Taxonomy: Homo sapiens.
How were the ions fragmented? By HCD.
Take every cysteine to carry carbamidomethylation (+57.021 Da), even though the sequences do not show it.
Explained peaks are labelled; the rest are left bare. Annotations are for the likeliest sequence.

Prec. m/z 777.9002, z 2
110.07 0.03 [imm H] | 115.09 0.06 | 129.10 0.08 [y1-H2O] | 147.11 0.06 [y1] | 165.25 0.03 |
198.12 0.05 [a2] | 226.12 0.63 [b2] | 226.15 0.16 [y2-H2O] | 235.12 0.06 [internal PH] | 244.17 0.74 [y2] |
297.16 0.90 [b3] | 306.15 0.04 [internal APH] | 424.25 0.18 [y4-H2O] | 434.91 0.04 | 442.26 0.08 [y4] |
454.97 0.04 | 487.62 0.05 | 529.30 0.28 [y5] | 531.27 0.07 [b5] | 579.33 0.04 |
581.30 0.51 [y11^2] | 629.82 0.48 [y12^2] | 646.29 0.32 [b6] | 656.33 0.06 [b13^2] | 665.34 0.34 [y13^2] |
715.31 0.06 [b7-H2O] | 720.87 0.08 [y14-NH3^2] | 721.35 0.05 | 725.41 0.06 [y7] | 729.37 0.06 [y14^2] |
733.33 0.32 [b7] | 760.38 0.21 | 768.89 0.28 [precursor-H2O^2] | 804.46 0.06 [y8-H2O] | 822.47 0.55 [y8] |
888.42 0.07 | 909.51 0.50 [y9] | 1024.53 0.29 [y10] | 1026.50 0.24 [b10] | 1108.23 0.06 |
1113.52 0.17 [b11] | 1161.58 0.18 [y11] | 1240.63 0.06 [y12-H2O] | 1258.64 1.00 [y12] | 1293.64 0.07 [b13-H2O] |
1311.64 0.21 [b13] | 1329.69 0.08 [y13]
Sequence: PQAPHDSPPVSPTPK (confidence 99%)
Mods: none; Elemental formula: C69H107N19O22; Theoretical neutral mass: 1553.7838 Da; Precursor mass error: +1.3 ppm; Matched intensity: 93%; From protein: Rho guanine nucleotide exchange factor 25 (ARHGEF25, Q86VW2); Position in protein: 550-564; Species: Homo sapiens; Order taken from the database: P9-V10, P12-T13